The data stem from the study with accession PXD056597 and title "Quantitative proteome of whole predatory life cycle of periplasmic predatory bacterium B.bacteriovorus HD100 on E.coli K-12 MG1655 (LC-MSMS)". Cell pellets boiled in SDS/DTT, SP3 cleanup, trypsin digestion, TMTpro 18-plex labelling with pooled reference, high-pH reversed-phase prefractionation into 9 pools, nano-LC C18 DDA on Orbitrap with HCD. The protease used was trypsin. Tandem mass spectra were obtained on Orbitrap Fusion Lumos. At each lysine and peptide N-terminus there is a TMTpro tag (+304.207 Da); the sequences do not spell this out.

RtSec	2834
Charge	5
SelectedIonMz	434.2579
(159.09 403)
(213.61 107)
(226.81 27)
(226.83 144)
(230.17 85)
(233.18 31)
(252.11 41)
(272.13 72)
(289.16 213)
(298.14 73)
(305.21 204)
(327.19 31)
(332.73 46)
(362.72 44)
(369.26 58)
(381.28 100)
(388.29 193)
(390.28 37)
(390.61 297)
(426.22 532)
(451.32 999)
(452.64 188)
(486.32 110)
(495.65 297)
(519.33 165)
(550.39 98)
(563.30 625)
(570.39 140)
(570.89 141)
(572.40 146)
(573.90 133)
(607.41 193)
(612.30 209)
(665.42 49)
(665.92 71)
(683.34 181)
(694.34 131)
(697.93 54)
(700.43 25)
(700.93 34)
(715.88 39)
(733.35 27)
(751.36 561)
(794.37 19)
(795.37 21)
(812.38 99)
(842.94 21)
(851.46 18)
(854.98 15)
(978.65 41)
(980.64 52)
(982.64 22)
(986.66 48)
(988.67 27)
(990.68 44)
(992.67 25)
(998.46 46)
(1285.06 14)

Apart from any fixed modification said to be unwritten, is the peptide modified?
Nope.

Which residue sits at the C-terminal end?
That is arginine (R).

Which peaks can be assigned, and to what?
y3 = 426.22, imm(W) = 159.09, b4(3+) = 495.65, b2(3+) = 390.61, y2 = 289.16, y4 = 612.30, whole tag = 305.21, b3(3+) = 452.64, y5 = 683.34, b5(3+) = 519.33, y3(2+) = 213.61, y6 = 812.38, y4-17(2+) = 298.14, y2-17 = 272.13, b1(2+) = 369.26, y7 = 998.46, y8(2+) = 715.88, y6-18 = 794.37

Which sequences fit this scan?
#1 KKWEAWHNR [99%]

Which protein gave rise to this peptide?
Uncharacterized protein (Bd1956, Q6MLQ1), residues 32 to 40.

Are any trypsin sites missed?
2, namely after K1 and K2.

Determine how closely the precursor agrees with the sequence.
Calculated m/z 434.2599 implies an error of -4.6 ppm.

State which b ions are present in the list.
b1, b2, b3, b4 and b5.